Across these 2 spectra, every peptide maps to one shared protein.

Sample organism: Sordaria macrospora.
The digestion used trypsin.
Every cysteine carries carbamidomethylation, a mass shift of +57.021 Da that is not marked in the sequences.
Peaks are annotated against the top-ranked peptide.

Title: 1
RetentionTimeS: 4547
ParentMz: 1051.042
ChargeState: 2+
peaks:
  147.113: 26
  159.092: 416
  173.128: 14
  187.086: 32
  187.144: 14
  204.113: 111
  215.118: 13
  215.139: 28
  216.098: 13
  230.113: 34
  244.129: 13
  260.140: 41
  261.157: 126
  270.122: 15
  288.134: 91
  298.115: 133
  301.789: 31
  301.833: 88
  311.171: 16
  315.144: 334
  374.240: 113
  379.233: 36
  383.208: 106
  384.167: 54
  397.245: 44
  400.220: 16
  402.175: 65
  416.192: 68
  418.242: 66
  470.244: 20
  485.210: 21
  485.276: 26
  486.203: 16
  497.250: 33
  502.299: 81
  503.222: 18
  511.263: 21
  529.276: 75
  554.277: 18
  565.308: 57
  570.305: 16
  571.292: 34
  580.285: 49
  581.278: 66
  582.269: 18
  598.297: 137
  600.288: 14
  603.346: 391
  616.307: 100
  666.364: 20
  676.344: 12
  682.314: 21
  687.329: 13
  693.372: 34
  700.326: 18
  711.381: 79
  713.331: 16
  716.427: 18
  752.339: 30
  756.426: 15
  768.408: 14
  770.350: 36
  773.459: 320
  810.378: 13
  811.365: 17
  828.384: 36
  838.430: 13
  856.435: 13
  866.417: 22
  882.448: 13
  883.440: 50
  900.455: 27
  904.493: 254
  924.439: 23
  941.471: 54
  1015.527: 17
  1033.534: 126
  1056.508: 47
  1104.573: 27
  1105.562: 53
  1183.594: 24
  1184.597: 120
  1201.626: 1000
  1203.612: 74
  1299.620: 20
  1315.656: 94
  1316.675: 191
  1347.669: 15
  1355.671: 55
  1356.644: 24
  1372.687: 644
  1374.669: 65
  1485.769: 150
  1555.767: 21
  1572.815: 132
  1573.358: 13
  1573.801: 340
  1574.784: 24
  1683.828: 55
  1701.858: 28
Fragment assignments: {"y1": 147.113, "imm. W": 159.092, "a2": 187.144, "b2": 215.139, "internal-QS": 216.098, "internal-TQ": 230.113, "y2-17": 244.129, "internal-TW-28": 260.140, "y2": 261.157, "internal-TW-18": 270.122, "internal-TW": 288.134, "internal-WQ": 315.144, "y3": 374.240, "b3-18": 383.208, "internal-WQS-18": 384.167, "internal-GITQ": 400.220, "internal-WQS": 402.175, "internal-TWQ": 416.192, "y4-17": 485.276, "internal-PAEMG": 486.203, "y4": 502.299, "internal-TWQS": 503.222, "b4-18": 511.263, "b4": 529.276, "b5-18": 598.297, "y5": 603.346, "b5": 616.307, "b6-18": 711.381, "y6": 716.427, "y7-17": 756.426, "b7-18": 768.408, "y7": 773.459, "b8-18": 882.448, "b8-17": 883.440, "b8": 900.455, "y8": 904.493, "y9-18": 1015.527, "y9": 1033.534, "y10": 1104.573, "y11-17": 1184.597, "y11": 1201.626, "y12": 1315.656, "y13-17": 1355.671, "y13": 1372.687, "y14": 1485.769, "y15-17": 1555.767, "y15": 1572.815, "y16-17": 1683.828}
Possible sequences:
1. LTWQSIGNPAEMGITQLNK 0.99

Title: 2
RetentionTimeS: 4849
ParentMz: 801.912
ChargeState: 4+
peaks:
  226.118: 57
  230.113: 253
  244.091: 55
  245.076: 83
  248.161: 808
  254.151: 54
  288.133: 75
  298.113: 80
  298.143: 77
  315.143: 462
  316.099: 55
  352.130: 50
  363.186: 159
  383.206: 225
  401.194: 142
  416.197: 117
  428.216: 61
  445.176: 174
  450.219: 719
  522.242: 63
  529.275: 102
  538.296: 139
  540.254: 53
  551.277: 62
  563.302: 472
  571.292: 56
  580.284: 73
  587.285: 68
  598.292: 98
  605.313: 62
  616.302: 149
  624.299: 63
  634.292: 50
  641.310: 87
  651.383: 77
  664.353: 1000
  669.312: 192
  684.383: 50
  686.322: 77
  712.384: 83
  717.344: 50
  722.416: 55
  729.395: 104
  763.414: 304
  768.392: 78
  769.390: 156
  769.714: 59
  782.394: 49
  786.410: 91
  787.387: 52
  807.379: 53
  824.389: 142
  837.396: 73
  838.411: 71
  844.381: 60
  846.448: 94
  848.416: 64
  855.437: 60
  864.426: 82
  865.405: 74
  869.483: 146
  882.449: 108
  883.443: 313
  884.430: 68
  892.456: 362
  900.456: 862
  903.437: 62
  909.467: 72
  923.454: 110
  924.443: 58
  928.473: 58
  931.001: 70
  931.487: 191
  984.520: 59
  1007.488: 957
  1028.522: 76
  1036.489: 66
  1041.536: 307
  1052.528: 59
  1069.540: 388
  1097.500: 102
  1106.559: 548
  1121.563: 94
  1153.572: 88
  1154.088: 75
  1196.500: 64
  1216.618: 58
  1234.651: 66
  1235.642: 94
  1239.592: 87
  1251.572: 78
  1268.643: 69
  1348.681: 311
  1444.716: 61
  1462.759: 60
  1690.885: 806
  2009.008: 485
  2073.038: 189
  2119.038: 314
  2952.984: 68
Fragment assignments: {"internal-TQ": 230.113, "internal-DE": 245.076, "y2": 248.161, "internal-TW": 288.133, "internal-WQ": 315.143, "y3": 363.186, "b3-18": 383.206, "internal-PAEM(+15.99)": 445.176, "y4": 450.219, "b4": 529.275, "y5": 563.302, "b5-18": 598.292, "b5": 616.302, "y6": 664.353, "b6": 729.395, "y7": 763.414, "b7-18": 768.392, "b7-17": 769.390, "b7": 786.410, "b8-18": 882.449, "b8-17": 883.443, "y8": 892.456, "b8": 900.456, "y17^2+": 931.001, "y9": 1007.488, "b19-17^2+": 1041.536, "y10": 1106.559, "y11": 1234.651, "y12": 1348.681, "y15": 1690.885, "y19-18": 2119.038}
Possible sequences:
1. LTWQSIGNPAEM(+15.99)GITQLNKVDEVTISDTK 0.99

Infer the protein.
Uncharacterized protein (SMACR_05542, A0A8S9A1P9).

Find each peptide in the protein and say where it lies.
LTWQSIGNPAEMGITQLNK (120-138), LTWQSIGNPAEMGITQLNKVDEVTISDTK (120-148).

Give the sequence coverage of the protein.
Coverage 7% (29/413 residues).